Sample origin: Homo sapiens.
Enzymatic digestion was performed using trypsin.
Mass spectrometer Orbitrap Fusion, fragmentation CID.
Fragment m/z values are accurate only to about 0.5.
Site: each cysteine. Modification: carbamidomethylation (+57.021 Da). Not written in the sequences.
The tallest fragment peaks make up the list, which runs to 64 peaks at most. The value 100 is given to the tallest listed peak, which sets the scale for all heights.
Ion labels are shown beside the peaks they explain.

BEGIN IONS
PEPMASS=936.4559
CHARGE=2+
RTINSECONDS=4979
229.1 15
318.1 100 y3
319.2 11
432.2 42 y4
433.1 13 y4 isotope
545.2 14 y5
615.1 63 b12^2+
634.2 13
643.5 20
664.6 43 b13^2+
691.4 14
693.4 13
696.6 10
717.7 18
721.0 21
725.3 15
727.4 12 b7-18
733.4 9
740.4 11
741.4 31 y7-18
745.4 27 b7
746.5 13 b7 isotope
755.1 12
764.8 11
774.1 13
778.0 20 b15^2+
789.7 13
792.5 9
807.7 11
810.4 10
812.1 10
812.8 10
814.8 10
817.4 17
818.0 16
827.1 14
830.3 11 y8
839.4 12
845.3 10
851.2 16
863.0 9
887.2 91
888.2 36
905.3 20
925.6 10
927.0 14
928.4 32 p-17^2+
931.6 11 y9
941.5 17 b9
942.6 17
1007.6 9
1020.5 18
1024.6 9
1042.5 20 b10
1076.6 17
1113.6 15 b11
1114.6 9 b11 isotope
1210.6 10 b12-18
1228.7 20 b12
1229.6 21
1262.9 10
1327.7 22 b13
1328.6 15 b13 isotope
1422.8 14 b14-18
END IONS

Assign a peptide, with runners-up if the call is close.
{"EAGTKEEPVTADVINPMA": 0.99}

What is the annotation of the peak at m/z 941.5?
That peak, m/z 941.5, is b9: the first 9 residues (EAGTKEEPV), charge 1+.